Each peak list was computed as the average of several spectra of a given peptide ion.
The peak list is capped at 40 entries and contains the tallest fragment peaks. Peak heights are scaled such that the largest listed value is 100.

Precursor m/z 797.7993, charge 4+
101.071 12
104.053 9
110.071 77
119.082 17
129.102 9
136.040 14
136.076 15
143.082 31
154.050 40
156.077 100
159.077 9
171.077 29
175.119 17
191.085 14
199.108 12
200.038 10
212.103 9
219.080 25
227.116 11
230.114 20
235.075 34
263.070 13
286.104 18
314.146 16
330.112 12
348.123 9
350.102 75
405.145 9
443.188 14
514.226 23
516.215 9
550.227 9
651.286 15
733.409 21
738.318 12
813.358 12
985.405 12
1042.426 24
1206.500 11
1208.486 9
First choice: SM(ox)DMTQPEGEHSAHEGMEGM(ox)DMSHAESAH
ID confidence: unlikely, 30%
Lower-ranked matches: SM(ox)DMTQPEGEHSAHEGM(ox)EGMDMSHAESAH (unlikely, 25%); SM(ox)DMTQPEGEHSAHEGMEGMDM(ox)SHAESAH (unlikely, 15%); SM(ox)DM(ox)TQPEGEHSAHEGMEGMDMSHAESAH (unlikely, 10%)
Marked peaks (top candidate): Imm-Q at 101.071; Imm-M at 104.053; Imm-H at 110.071; y1+ at 156.077; SA internal at 159.077; b2-CH4SO+ at 171.077; MS-CO internal at 191.085; TQ-H2O internal at 212.103; MS internal at 219.080; y2+ at 227.116; TQ internal at 230.114; b2+ at 235.075; M(ox)D internal at 263.070; b3-CH4SO+ at 286.104; y3+ at 314.146; DMT-H2O internal at 330.112; DMT internal at 348.123; b3+ at 350.102; y4+ at 443.188; y5+ at 514.226; PEGEH internal at 550.227; y6+ at 651.286; y7+ at 738.318

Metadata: The sample was prepared from Escherichia coli. MS2 fragmentation method: HCD.